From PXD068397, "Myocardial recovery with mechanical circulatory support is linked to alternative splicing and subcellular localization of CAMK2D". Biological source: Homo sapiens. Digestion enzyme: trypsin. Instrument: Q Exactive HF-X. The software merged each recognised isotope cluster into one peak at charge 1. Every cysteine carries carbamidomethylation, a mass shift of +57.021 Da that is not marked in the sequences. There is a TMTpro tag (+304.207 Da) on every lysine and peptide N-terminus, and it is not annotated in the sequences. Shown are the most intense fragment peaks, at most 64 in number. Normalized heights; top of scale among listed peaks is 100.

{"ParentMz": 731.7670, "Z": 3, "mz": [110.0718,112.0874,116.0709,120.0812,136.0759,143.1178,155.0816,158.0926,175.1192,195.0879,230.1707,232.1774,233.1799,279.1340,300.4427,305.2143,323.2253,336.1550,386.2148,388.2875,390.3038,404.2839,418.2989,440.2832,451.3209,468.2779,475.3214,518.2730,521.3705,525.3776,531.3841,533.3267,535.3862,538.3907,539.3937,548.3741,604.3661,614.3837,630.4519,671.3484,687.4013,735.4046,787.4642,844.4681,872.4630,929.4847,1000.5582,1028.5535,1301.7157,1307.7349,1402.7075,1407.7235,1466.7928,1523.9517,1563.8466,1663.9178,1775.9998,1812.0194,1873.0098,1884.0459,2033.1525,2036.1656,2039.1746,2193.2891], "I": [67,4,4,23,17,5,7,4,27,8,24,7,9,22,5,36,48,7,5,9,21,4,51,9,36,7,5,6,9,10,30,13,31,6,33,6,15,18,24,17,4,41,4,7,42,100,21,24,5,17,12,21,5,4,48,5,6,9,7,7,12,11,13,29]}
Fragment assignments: 175.1192 y1 +R, 386.2148 y3 +PN, 671.3484 y6 +PTS, 1466.7928 y10, 1563.8466 y11 +P, 1775.9998 y13 +IV, 418.2989 b1 +L, 531.3841 b2 +I, 630.4519 b3 +V, 158.0926 y1-NH3, 390.3038 a1, 2193.2891 precursor, 112.0874 imm R-NH3, 120.0812 imm F, 305.2143 tag ion
Best match: LIVPSEFKPTSPNR
Posterior probability: 99%
Not ruled out: nothing close
Modified residues: only the fixed ones; Chemical formula: C88[13C]14H167N21[15N]4O27; Calculated mass: 2192.2814 Da; Precursor mass error: -1.0 ppm; Share of listed intensity explained: 29%; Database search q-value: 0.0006; Source protein: Electrogenic sodium bicarbonate cotransporter 1 (SLC4A4, Q9Y6R1); Taxon: Homo sapiens; Residues the ladder does not order: S5-K8, P9-S11, P12-N13